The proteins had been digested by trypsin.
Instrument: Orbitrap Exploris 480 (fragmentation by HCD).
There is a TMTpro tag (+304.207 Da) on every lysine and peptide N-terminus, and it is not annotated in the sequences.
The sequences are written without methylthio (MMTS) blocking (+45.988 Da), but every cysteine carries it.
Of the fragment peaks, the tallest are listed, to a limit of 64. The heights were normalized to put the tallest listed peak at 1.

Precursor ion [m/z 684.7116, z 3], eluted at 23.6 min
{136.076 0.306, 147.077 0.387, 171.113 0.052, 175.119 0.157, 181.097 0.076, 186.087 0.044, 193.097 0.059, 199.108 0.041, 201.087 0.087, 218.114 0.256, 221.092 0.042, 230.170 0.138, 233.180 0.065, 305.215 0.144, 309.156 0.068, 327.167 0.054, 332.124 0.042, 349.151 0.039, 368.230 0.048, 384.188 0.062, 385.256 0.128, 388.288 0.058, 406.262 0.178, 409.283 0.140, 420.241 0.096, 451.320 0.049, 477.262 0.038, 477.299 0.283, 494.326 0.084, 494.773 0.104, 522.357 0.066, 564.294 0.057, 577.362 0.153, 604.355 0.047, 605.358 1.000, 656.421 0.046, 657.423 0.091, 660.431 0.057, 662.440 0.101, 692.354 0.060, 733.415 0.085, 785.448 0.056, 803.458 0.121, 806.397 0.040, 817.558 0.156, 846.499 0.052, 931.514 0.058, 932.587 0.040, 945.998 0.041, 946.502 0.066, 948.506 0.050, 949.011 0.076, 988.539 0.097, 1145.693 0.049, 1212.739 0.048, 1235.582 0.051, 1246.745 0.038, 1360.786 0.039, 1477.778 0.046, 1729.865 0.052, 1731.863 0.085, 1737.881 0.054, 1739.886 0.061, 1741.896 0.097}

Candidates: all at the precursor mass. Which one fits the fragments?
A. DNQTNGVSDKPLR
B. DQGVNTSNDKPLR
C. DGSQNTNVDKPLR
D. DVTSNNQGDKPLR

C, i.e. DGSQNTNVDKPLR. The matched b and y ions number 7 for A, 7 for B, 14 for C and 7 for D.

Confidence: near certain, 99%
Peak identities: 175.12: y1, 305.22: whole tag, 368.23: y3-NH3, 385.26: y3, 409.28: y4^2, 420.24: b1, 477.26: b2, 564.29: b3, 692.35: b4, 806.40: b5, 817.56: y4, 932.59: y5, 1145.69: y7, 1235.58: b9, 1246.75: y8, 1360.79: y9